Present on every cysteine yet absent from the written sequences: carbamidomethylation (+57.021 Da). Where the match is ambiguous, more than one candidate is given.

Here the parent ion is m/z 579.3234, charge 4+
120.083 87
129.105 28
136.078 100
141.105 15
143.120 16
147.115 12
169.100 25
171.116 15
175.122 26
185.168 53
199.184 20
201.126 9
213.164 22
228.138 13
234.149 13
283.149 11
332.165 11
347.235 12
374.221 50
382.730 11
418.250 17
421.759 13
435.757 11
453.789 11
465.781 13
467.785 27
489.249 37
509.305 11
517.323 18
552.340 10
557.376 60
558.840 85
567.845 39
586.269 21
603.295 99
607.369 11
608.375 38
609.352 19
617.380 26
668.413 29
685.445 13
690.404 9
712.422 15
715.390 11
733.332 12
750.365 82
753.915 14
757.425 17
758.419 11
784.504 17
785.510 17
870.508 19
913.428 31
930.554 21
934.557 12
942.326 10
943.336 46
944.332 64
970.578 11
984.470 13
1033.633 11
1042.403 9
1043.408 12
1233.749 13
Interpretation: LGKKVTHAVVTVPAYFNDAQR [0.99]
Molecular formula: C105H168N30O29
Calculated mass: 2313.2593 Da
Cleavages seen: 11 of 20
Species: Homo sapiens
Order not shown by the fragments: L1-G2, K3-V10, A19-Q20
Peak identities:
| m/z | ion |
|---|---|
| 120.08 | imm F |
| 136.08 | imm Y |
| 141.11 | b3-H2O^2 |
| 143.12 | a2 |
| 169.10 | internal-PA |
| 171.12 | b2 |
| 175.12 | y1 |
| 201.13 | internal-VT |
| 332.17 | internal-PAY |
| 374.22 | y3 |
| 489.25 | y4 |
| 517.32 | b10^2 |
| 558.84 | b11-H2O^2 |
| 567.85 | b11^2 |
| 586.27 | y5-NH3 |
| 603.30 | y5 |
| 608.38 | b12-H2O^2 |
| 609.35 | b17^3 |
| 617.38 | b12^2 |
| 715.39 | y19^3 |
| 733.33 | y6-NH3 |
| 750.37 | y6 |
| 913.43 | y7 |
| 984.47 | y8 |
| 1233.75 | b12 |

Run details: The biological material was derived from Homo sapiens. Fragmentation mode: HCD.